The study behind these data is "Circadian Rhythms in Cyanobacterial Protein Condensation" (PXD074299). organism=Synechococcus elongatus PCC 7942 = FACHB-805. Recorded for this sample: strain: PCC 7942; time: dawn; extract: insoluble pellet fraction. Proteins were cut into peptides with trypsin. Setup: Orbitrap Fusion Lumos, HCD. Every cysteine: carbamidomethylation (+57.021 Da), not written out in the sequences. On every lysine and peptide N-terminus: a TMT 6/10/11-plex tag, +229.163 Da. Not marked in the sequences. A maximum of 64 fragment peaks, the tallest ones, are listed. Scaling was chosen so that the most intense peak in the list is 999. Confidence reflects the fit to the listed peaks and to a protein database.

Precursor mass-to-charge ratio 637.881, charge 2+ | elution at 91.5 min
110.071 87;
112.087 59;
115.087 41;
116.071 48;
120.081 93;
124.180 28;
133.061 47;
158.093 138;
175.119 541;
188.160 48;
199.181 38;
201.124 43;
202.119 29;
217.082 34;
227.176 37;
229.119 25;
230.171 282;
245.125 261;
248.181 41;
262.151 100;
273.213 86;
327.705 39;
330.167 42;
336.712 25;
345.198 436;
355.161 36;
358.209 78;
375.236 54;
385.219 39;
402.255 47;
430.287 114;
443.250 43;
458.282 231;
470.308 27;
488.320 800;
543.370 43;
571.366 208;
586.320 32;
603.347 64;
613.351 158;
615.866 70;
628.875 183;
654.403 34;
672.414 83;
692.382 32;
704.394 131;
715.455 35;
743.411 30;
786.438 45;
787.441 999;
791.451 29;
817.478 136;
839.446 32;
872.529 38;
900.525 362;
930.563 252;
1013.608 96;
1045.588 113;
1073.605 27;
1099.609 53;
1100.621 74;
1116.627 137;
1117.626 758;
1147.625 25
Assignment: DLLTDLLSR
Reliability: very strong, 99%
Modifications: only the fixed ones
Calculated mass: 1273.7445 Da
Cleavages seen: 8 of 8
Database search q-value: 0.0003
Protein: Restriction endonuclease type IV Mrr domain-containing protein (Synpcc7942_0760, Q31Q77)
Protein's organism: Synechococcus elongatus
Measured neutral mass: 1273.747 Da
Explained peaks: 787.441 is b5 | 488.320 is y4 | 175.119 is y1 | 345.198 is b1 | 900.525 is b6 | 230.171 is whole tag | 245.125 is y2-17 | 930.563 is y8 | 458.282 is b2 | 571.366 is b3 | 628.875 is precursor-18^2 | 158.093 is y1-17 | 817.478 is y7 | 704.394 is y6 | 430.287 is a2 | 262.151 is y2 | 1013.608 is b7 | 672.414 is b4 | 358.209 is y3-17 | 603.347 is y5 | 112.087 is imm. R-17 | 375.236 is y3 | 543.370 is a3 | 201.124 is int LS | 443.250 is int LLTD | 330.167 is int LTD | 199.181 is int LL-28 | 872.529 is a6 | 227.176 is int LL | 654.403 is b4-18 | 217.082 is int TD | 586.320 is y5-17 | 470.308 is y4-18 | 229.119 is int DL